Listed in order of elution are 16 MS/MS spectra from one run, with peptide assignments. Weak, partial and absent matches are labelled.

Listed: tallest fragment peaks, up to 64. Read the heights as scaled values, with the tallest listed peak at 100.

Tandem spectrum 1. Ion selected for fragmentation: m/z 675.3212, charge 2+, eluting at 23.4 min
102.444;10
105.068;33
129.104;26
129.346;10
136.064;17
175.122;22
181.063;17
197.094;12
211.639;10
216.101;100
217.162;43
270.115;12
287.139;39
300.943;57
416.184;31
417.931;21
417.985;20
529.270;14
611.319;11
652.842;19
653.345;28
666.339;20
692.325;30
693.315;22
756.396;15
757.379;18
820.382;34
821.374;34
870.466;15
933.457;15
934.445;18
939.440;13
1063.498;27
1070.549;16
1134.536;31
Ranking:
* SQAEIQN[Deamidated]M[Oxidation]QQR (0.40)
* SQAEIQ[Deamidated]NM[Oxidation]QQR (0.35)
* SQAEIQNM[Oxidation]QQ[Deamidated]R (0.10)
* SQAEIQNM[Oxidation]Q[Deamidated]QR (0.10)
Positional isomers that this scan does not fully resolve.
Explained peaks for the leading candidate:
m/z 216.101: b2
m/z 287.139: b3
m/z 821.374: y6
m/z 1134.536: y9
m/z 416.184: b4
m/z 1063.498: y8
m/z 175.122: y1
m/z 934.445: y7
m/z 529.270: b5
m/z 270.115: b3-17

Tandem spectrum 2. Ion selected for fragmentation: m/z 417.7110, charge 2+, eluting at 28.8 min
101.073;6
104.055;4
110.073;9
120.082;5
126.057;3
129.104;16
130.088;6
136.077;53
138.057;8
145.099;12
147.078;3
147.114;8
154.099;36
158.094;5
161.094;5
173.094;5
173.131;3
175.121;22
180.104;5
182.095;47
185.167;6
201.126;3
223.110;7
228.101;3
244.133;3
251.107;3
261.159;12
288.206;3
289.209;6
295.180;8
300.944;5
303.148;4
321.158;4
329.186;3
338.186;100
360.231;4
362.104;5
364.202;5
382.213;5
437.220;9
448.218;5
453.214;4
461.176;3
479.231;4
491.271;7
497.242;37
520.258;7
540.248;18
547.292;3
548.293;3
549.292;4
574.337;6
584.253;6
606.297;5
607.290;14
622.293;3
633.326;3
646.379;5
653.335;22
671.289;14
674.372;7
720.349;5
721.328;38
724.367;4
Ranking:
* LN[Deamidated]DMVNK (0.90)
Explained peaks:
m/z 721.328: y6
m/z 129.104: y1-18
m/z 261.159: y2
m/z 147.114: y1
m/z 491.271: y4
m/z 130.088: y1-17
m/z 606.297: y5
m/z 360.231: y3
m/z 104.055: M immonium
m/z 244.133: y2-17
m/z 201.126: a2

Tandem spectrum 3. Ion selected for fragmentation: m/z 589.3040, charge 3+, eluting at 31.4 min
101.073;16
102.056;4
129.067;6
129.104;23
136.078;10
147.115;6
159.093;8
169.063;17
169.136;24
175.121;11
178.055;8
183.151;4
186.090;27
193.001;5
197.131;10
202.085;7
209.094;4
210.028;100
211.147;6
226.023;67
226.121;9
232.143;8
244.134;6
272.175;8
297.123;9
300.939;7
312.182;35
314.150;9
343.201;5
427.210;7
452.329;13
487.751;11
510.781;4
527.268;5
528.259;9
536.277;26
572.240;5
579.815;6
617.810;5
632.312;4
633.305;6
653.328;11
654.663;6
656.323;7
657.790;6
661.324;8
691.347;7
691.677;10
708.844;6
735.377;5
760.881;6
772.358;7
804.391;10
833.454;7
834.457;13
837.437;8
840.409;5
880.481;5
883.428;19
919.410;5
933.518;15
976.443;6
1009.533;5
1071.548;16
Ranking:
* KPILPTDDETQTN[Deamidated]HR (0.90)
Explained peaks:
m/z 312.182: y2
m/z 101.073: Q immonium
m/z 452.329: b4
m/z 175.121: y1
m/z 528.259: y4
m/z 656.323: y5
m/z 427.210: y3
m/z 657.790: y11^2
m/z 1009.533: b9
m/z 880.481: b8
m/z 102.056: E immonium

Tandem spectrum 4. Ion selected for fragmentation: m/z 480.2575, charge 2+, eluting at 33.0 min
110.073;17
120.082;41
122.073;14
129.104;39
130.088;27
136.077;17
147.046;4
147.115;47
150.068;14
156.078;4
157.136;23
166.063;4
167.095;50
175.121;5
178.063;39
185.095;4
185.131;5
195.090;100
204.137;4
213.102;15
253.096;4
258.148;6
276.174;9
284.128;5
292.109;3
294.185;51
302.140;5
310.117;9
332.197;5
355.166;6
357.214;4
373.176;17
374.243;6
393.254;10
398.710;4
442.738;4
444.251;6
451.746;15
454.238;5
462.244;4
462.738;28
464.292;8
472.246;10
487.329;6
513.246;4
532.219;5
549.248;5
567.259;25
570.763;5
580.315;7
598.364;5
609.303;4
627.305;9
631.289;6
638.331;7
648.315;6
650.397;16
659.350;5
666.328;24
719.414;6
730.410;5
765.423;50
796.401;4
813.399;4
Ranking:
* GHN[Deamidated]SVAVFK (0.99)
Explained peaks:
m/z 195.090: b2
m/z 294.185: y2
m/z 765.423: y7
m/z 167.095: a2
m/z 147.115: y1
m/z 120.082: F immonium
m/z 129.104: y1-18
m/z 130.088: y1-17
m/z 567.259: b6
m/z 666.328: b7
m/z 110.073: H immonium
m/z 373.176: int. N[Deamidated]SVA
m/z 650.397: y6
m/z 451.746: y8^2
m/z 393.254: y3
m/z 310.117: b3
m/z 276.174: y2-18
m/z 464.292: y4
m/z 638.331: a7
m/z 648.315: b7-18
m/z 258.148: int. SVA
m/z 302.140: int. N[Deamidated]SV
m/z 284.128: int. N[Deamidated]SV-18
m/z 549.248: b6-18
m/z 813.399: b8
m/z 442.738: y8-18^2
m/z 253.096: int. HN[Deamidated]
m/z 292.109: b3-18

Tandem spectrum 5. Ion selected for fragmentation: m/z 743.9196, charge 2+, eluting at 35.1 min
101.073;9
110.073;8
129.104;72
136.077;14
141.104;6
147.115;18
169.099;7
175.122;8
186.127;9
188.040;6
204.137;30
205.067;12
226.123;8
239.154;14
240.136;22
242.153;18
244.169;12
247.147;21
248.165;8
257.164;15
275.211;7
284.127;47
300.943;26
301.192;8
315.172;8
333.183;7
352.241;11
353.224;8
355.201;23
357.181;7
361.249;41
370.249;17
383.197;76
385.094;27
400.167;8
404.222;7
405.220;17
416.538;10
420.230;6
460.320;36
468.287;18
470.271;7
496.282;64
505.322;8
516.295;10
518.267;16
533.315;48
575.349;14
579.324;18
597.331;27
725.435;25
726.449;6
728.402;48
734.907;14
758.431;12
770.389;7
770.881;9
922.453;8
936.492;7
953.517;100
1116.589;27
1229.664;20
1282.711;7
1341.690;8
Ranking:
* KQLYPQPINAEGK picked at isotope +1 (0.99)
Explained peaks:
m/z 953.517: y9
m/z 129.104: y1-18
m/z 533.315: b4
m/z 728.402: y7
m/z 204.137: y2
m/z 1116.589: y10
m/z 240.136: b2-17
m/z 1229.664: y11
m/z 147.115: y1
m/z 370.249: b3
m/z 405.220: int. QLY
m/z 518.267: y5
m/z 257.164: b2
m/z 239.154: b2-18
m/z 734.907: parent-17^2
m/z 136.077: Y immonium
m/z 758.431: b6
m/z 352.241: b3-18
m/z 101.073: Q immonium
m/z 186.127: y2-18
m/z 353.224: b3-17
m/z 505.322: a4
m/z 315.172: y3-18
m/z 936.492: y9-17
m/z 404.222: y4
m/z 333.183: y3

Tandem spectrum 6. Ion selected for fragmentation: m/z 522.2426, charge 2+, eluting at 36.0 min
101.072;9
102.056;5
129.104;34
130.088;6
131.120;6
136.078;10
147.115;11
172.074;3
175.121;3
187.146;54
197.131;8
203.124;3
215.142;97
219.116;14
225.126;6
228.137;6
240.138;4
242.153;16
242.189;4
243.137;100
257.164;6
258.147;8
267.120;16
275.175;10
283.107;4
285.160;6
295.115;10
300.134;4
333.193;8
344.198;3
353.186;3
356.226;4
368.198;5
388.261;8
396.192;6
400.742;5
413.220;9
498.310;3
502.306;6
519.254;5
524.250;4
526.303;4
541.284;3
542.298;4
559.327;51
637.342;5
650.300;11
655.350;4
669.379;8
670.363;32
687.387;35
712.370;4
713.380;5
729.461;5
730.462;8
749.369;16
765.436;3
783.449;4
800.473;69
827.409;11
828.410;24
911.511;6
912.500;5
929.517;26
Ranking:
* YMVMADGTR (0.70)
Explained peaks:
m/z 749.369: y7
m/z 267.120: a2
m/z 650.300: y6
m/z 295.115: b2
m/z 136.078: Y immonium
m/z 333.193: y3
m/z 519.254: y5
m/z 175.121: y1

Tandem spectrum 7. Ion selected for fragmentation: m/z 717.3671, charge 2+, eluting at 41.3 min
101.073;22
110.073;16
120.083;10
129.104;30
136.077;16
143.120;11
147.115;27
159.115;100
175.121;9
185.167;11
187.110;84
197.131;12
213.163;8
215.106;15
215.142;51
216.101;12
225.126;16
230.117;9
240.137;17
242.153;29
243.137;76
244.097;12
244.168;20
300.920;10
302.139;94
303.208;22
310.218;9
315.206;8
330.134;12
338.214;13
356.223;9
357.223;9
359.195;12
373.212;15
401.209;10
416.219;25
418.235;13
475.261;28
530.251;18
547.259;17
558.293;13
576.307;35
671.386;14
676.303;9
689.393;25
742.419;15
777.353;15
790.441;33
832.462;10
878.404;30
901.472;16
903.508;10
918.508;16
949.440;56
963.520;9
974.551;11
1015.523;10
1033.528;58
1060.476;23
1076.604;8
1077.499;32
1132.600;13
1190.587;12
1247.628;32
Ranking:
* ELIQATTEMGPDK picked at isotope +1 (0.99)
Explained peaks:
m/z 243.137: b2
m/z 949.440: y9
m/z 215.142: a2
m/z 1077.499: y10
m/z 878.404: y8
m/z 129.104: y1-18
m/z 147.115: y1
m/z 416.219: y4
m/z 1060.476: y10-17
m/z 101.073: Q immonium
m/z 530.251: y10-18^2
m/z 547.259: y5
m/z 225.126: b2-18
m/z 777.353: y7
m/z 338.214: b3-18
m/z 1190.587: y11
m/z 359.195: y3
m/z 356.223: b3
m/z 676.303: y6

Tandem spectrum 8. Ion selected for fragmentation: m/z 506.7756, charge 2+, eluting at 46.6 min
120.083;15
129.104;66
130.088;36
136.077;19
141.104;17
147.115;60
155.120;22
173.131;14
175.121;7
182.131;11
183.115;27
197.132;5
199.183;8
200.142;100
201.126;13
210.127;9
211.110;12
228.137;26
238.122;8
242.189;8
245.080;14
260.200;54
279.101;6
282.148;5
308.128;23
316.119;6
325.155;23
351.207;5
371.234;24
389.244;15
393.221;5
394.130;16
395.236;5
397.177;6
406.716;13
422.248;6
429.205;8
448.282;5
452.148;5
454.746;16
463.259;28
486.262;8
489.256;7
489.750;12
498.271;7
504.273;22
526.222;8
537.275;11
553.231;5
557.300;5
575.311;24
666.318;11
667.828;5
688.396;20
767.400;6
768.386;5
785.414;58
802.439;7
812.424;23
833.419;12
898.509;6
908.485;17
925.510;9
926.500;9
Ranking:
* NIN[Ammonia-loss]LADELK (0.75)
Explained peaks:
m/z 200.142: a2
m/z 129.104: y1-18
m/z 147.115: y1
m/z 785.414: y7
m/z 260.200: y2
m/z 130.088: y1-17
m/z 228.137: b2
m/z 371.234: y3-18
m/z 575.311: y5
m/z 308.128: b3-17
m/z 325.155: b3
m/z 504.273: y4
m/z 688.396: y6
m/z 389.244: y3
m/z 245.080: int. DE
m/z 211.110: b2-17
m/z 210.127: b2-18
m/z 486.262: y4-18
m/z 429.205: int. LADE
m/z 242.189: y2-18
m/z 397.177: int. N[Ammonia-loss]LAD
m/z 316.119: int. ADE
m/z 767.400: y7-18
m/z 768.386: y7-17
m/z 395.236: int. IN[Ammonia-loss]LA
m/z 282.148: int. N[Ammonia-loss]LA
m/z 557.300: y5-18

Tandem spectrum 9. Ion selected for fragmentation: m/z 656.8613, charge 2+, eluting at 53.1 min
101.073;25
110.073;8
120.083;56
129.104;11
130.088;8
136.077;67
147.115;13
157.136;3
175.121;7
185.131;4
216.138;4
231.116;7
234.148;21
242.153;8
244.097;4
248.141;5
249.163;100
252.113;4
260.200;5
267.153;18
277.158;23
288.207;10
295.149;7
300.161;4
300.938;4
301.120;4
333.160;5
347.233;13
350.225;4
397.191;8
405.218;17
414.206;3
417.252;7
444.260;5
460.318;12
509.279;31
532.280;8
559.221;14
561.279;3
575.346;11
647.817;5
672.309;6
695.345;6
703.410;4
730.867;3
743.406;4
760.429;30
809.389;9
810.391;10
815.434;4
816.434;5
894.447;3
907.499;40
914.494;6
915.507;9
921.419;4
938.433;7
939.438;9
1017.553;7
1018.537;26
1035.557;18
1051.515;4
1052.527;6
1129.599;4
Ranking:
* YIQFGQDLLSK picked at isotope +1 (0.99)
Explained peaks:
m/z 249.163: a2
m/z 136.077: Y immonium
m/z 120.083: F immonium
m/z 907.499: y8
m/z 509.279: y9-18^2
m/z 760.429: y7
m/z 1018.537: y9-17
m/z 101.073: Q immonium
m/z 277.158: b2
m/z 234.148: y2
m/z 1035.557: y9
m/z 405.218: b3
m/z 147.115: y1
m/z 347.233: y3
m/z 460.318: y4
m/z 575.346: y5
m/z 129.104: y1-18
m/z 242.153: int. IQ
m/z 130.088: y1-17
m/z 1017.553: y9-18
m/z 333.160: int. QFG
m/z 743.406: y7-17
m/z 216.138: y2-18
m/z 244.097: int. QD
m/z 301.120: int. GQD
m/z 703.410: y6
m/z 414.206: int. GQDL

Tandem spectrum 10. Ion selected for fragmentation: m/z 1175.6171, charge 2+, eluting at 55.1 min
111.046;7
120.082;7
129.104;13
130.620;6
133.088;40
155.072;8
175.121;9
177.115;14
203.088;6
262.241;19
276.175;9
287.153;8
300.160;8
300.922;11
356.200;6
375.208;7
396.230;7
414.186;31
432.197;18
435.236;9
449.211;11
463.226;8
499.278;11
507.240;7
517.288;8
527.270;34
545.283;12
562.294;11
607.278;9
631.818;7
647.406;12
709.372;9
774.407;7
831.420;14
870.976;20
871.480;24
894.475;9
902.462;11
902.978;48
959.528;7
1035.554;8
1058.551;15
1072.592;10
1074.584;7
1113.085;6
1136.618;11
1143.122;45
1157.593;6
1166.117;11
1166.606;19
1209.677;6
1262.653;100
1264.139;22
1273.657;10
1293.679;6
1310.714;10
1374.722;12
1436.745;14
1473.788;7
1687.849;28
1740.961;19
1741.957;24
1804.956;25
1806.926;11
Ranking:
* AMAGTIPSFVTHTATTDVLIM[Oxidation]R picked at isotope +1 (0.90)
Explained peaks:
m/z 902.978: y16^2
m/z 1143.122: parent-64^2
m/z 527.270: b6-18
m/z 414.186: b5-18
m/z 1804.956: y16
m/z 871.480: y16-64^2 iso1
m/z 1741.957: y16-64 iso1
m/z 870.976: y16-64^2
m/z 1740.961: y16-64
m/z 1166.606: parent-17^2
m/z 432.197: b5
m/z 1058.551: b11-18
m/z 545.283: b6
m/z 647.406: y5
m/z 1374.722: y12
m/z 1136.618: y10
m/z 1166.117: parent-18^2
m/z 1273.657: y11
m/z 175.121: y1
m/z 435.236: y3
m/z 894.475: y16-17^2
m/z 517.288: a6
m/z 1035.554: y9
m/z 1473.788: y13
m/z 120.082: F immonium
m/z 959.528: y17^2
m/z 203.088: b2
m/z 1209.677: y11-64

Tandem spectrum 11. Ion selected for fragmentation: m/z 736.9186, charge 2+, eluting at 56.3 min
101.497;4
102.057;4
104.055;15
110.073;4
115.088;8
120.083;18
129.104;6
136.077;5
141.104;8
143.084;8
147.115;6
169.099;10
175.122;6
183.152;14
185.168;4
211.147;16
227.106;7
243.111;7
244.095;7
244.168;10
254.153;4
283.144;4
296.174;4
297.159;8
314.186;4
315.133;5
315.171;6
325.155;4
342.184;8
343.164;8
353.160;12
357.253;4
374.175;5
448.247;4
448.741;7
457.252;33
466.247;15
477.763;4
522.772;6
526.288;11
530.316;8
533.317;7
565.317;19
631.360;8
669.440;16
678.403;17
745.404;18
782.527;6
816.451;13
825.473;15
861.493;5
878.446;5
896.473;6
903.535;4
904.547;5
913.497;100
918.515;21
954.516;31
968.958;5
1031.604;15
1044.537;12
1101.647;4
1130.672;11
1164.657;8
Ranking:
* AN[Deamidated]GVVIGGASIWLSK (0.90)
Explained peaks:
m/z 918.515: y9
m/z 1031.604: y10
m/z 1130.672: y11
m/z 343.164: b4
m/z 244.095: b3
m/z 533.317: y4
m/z 315.171: a4
m/z 147.115: y1
m/z 129.104: y1-18
m/z 861.493: y8
m/z 325.155: b4-18

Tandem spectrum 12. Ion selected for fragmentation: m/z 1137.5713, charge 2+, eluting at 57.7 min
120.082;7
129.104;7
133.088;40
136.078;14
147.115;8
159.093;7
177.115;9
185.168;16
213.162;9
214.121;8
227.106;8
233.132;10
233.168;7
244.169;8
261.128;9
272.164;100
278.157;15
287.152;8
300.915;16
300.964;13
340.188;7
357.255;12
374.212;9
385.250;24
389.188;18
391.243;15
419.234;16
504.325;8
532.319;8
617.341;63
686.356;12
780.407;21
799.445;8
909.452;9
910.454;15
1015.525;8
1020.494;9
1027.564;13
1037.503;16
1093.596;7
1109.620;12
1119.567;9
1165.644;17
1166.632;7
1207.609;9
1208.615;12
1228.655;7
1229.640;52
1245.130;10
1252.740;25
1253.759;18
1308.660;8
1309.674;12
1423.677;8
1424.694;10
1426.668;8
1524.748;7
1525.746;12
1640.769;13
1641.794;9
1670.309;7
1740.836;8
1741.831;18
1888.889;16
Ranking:
* TGIIFTDTDTAVQEYPELMK picked at isotope +2 (0.98)
Explained peaks:
m/z 272.164: b3
m/z 617.341: y5
m/z 385.250: b4
m/z 780.407: y6
m/z 1741.831: y15 iso1
m/z 1037.503: y8
m/z 278.157: y2
m/z 910.454: y7 iso1
m/z 391.243: y3
m/z 136.078: Y immonium
m/z 1525.746: y13 iso1
m/z 1208.615: y10 iso1
m/z 357.255: a4
m/z 1309.674: y11 iso1
m/z 374.212: y3-17
m/z 1020.494: y8-17
m/z 1207.609: y10
m/z 909.452: y7
m/z 261.128: y2-17
m/z 147.115: y1
m/z 1308.660: y11
m/z 532.319: b5
m/z 244.169: a3
m/z 504.325: a5
m/z 1740.836: y15
m/z 129.104: y1-18
m/z 120.082: F immonium
m/z 1524.748: y13
m/z 340.188: int. PEL

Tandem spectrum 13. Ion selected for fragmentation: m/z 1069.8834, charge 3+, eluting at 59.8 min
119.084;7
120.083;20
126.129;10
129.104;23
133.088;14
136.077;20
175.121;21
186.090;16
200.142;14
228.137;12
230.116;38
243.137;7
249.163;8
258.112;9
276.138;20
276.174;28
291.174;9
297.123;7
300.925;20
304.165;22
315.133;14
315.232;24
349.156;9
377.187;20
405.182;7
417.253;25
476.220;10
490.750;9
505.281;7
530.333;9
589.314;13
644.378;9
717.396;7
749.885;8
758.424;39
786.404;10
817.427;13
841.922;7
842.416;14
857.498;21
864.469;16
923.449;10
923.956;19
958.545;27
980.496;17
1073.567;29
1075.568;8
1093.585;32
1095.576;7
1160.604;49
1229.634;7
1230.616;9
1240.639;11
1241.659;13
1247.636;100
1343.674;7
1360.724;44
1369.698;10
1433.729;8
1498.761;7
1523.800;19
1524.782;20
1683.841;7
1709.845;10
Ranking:
* TQFKPSQYIFQ[Deamidated]EGQYLSSDTVNNLLER picked at isotope +1 (0.55)
* TQFKPSQYIFQEGQYLSSDTVNNLLER picked at isotope +2 (0.35)
The 1 Da shift has two readings: isotope or deamidation.
Explained peaks for the leading candidate:
m/z 1247.636: y11
m/z 1160.604: y10
m/z 1360.724: y12
m/z 758.424: y6
m/z 230.116: b2
m/z 1093.585: b9
m/z 1073.567: y9
m/z 276.174: int. FK
m/z 958.545: y8
m/z 417.253: y3
m/z 304.165: y2
m/z 857.498: y7
m/z 175.121: y1
m/z 377.187: b3
m/z 136.077: Y immonium
m/z 120.083: F immonium
m/z 276.138: int. QF
m/z 1523.800: y13
m/z 923.956: b15^2
m/z 980.496: b8
m/z 186.090: int. GQ
m/z 842.416: b14^2
m/z 315.133: int. EGQ
m/z 200.142: int. NL-28
m/z 817.427: b7
m/z 228.137: int. NL
m/z 1240.639: b10
m/z 476.220: int. PSQY
m/z 1369.698: b11
m/z 490.750: b8^2
m/z 530.333: y4
m/z 349.156: int. GQY
m/z 1230.616: y11-17
m/z 644.378: y5
m/z 1075.568: b9-18
m/z 243.137: int. LE
m/z 297.123: int. EGQ-18
m/z 1683.841: b14
m/z 505.281: b4
m/z 1229.634: y11-18

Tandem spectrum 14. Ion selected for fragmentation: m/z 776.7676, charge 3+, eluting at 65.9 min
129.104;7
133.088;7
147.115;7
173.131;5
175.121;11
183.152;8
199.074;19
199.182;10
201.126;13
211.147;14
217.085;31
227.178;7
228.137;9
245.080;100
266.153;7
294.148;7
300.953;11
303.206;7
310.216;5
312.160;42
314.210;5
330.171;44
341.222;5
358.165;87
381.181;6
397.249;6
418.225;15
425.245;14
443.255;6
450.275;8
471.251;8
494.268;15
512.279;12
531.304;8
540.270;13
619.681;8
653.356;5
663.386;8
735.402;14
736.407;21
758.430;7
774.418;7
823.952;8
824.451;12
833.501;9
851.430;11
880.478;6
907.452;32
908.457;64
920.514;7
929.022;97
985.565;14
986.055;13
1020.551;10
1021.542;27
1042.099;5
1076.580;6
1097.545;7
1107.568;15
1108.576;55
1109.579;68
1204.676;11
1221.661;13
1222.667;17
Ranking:
* DELLPLVDDIKQDGLGGVFGVK picked at isotope +1 (0.99)
Explained peaks:
m/z 245.080: b2
m/z 929.022: y18^2
m/z 358.165: b3
m/z 330.171: a3
m/z 217.085: a2
m/z 211.147: int. LP
m/z 425.245: int. PLVD
m/z 985.565: y19^2
m/z 540.270: int. PLVDD
m/z 824.451: y16^2 iso1
m/z 1204.676: y12
m/z 199.182: int. LL-28
m/z 228.137: int. GLG
m/z 833.501: y9
m/z 663.386: y7
m/z 823.952: y16^2
m/z 450.275: y4
m/z 471.251: b4
m/z 183.152: int. LP-28
m/z 920.514: y18-17^2
m/z 303.206: y3
m/z 774.418: y15^2
m/z 129.104: y1-18
m/z 227.178: int. LL
m/z 147.115: y1
m/z 443.255: a4
m/z 1076.580: y11
m/z 1042.099: y20^2
m/z 653.356: int. PLVDDI
m/z 310.216: int. PLV

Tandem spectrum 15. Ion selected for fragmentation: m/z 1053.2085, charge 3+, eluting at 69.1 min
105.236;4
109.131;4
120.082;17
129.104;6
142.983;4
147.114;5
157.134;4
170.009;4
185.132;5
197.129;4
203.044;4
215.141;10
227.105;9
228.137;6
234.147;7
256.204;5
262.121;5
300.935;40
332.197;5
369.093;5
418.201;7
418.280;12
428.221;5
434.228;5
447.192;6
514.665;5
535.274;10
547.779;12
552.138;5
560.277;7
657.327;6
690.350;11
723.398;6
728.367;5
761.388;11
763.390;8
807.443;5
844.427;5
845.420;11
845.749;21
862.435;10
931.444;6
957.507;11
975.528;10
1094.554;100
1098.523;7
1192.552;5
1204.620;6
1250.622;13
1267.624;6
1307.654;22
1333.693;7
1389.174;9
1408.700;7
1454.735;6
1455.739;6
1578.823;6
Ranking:
* ALFSGDVATLSAAQIADAFGGVPSFDITAESK picked at isotope +1 (0.90)
* ALFSGDVATLSAAQ[Deamidated]IADAFGGVPSFDITAESK (0.10)
The 1 Da shift has two readings: isotope or deamidation.
Explained peaks for the leading candidate:
m/z 1094.554: y10
m/z 1307.654: y13
m/z 120.082: F immonium
m/z 1250.622: y12
m/z 547.779: y10^2
m/z 690.350: b7
m/z 957.507: b10-18
m/z 761.388: b8
m/z 975.528: b10
m/z 862.435: b9
m/z 535.274: y5
m/z 215.141: int. TL
m/z 763.390: y7
m/z 234.147: y2
m/z 560.277: int. PSFDI
m/z 447.192: int. PSFD
m/z 1204.620: b13
m/z 129.104: y1-18
m/z 1455.739: y14 iso1
m/z 1454.735: y14
m/z 185.132: b2
m/z 844.427: b9-18
m/z 332.197: b3
m/z 262.121: int. FGG
m/z 434.228: y4
m/z 147.114: y1
m/z 157.134: a2
m/z 197.129: int. VP

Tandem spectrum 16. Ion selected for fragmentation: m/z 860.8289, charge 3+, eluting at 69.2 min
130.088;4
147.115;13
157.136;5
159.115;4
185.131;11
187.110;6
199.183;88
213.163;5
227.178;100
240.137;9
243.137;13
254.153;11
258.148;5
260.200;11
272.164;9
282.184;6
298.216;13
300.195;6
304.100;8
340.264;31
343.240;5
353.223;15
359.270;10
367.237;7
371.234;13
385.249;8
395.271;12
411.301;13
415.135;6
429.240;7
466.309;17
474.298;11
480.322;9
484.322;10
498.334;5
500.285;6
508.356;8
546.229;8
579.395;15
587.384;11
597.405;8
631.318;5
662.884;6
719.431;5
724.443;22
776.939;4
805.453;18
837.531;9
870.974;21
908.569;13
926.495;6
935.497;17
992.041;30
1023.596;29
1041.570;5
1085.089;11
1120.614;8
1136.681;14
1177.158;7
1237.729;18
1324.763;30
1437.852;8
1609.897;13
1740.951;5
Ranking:
* LIIASVLEMGDLSTIDALHLDVIK picked at isotope +1 (0.99)
Explained peaks:
m/z 227.178: b2
m/z 199.183: a2
m/z 340.264: b3
m/z 992.041: y18^2
m/z 1324.763: y12
m/z 1023.596: y9
m/z 724.443: y6
m/z 870.974: y16^2
m/z 805.453: y15^2
m/z 1237.729: y11
m/z 935.497: y17^2
m/z 579.395: b6-18
m/z 1136.681: y10
m/z 147.115: y1
m/z 371.234: int. IASV
m/z 243.137: int. LE
m/z 1609.897: y15
m/z 411.301: b4
m/z 908.569: y8
m/z 298.216: int. IIA
m/z 1085.089: y20^2
m/z 474.298: y4
m/z 254.153: int. IAS-18
m/z 260.200: y2
m/z 587.384: y5
m/z 185.131: int. IA
m/z 359.270: y3
m/z 272.164: int. IAS
m/z 240.137: int. ASV-18
m/z 837.531: y7
m/z 480.322: b5-18
m/z 385.249: int. IIAS
m/z 304.100: int. MGD
m/z 1437.852: y13
m/z 1120.614: y21^2
m/z 597.405: b6
m/z 429.240: int. SVLE
m/z 1177.158: y22^2
m/z 187.110: int. SV
m/z 282.184: int. SVL-18
m/z 926.495: y17-18^2
m/z 300.195: int. SVL
m/z 662.884: y12^2
m/z 1041.570: y19^2
m/z 258.148: int. ASV
m/z 213.163: int. VL
m/z 1740.951: y16
m/z 498.334: b5
m/z 157.136: int. IA-28
m/z 719.431: y13^2
m/z 776.939: y14^2
m/z 130.088: y1-17
m/z 159.115: int. SV-28

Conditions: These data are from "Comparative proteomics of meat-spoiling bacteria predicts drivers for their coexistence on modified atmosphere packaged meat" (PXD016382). Sample details: material: bacterial cells; medium: meat simulation medium; time: exponential growth phase. The proteins underwent trypsin digestion. Acquisition: HCD on Q Exactive HF-X.